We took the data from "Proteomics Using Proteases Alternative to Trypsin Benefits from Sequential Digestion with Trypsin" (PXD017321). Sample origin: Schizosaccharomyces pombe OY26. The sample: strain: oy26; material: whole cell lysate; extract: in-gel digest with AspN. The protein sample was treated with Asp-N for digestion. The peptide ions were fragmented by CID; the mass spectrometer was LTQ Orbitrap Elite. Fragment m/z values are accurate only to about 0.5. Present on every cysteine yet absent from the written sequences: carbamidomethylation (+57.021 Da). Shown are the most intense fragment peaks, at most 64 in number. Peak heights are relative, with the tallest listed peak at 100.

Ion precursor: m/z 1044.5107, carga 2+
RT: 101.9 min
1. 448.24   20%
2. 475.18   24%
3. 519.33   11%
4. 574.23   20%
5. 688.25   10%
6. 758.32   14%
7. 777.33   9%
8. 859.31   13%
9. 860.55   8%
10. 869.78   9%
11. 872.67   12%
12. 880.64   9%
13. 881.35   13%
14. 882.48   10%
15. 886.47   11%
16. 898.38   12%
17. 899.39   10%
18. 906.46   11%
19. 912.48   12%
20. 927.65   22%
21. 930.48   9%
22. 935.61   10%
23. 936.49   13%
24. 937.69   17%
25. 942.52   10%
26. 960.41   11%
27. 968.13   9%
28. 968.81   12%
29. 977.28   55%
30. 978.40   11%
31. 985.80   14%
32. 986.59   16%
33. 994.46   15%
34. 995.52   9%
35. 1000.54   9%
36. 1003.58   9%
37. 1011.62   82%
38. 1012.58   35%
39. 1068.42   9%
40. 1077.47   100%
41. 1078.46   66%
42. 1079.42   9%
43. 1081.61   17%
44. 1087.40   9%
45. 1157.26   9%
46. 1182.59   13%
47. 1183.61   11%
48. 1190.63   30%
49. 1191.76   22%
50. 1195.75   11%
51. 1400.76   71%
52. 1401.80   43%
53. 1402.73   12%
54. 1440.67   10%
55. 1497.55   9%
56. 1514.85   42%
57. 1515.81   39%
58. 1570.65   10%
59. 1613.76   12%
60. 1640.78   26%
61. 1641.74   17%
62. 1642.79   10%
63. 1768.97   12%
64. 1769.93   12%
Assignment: DVMEVNPLLGNEEEAKTTV (confident, 99%)
Modified residues: none
Mass error: -1.2 ppm
Matched intensity: 67%
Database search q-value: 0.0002
Protein match: Arginase (aru1, Q10066)
Location: 289-307
Peak assignments:
* 448.24 = y4
* 475.18 = b4
* 519.33 = y5
* 574.23 = b5
* 688.25 = b6
* 777.33 = y7
* 881.35 = b8-NH3
* 898.38 = b8
* 906.46 = y8
* 935.61 = b17^2
* 937.69 = y17^2
* 994.46 = b9-NH3
* 995.52 = b9-NH3 isotope
* 1011.62 = b9
* 1012.58 = b9 isotope
* 1068.42 = b10
* 1077.47 = y10
* 1078.46 = y10 isotope
* 1182.59 = b11
* 1183.61 = b11 isotope
* 1190.63 = y11
* 1191.76 = y11 isotope
* 1400.76 = y13
* 1401.80 = y13 isotope
* 1440.67 = b13
* 1514.85 = y14
* 1515.81 = y14 isotope
* 1613.76 = y15
* 1640.78 = b15
* 1641.74 = b15 isotope
* 1768.97 = b16
* 1769.93 = b16 isotope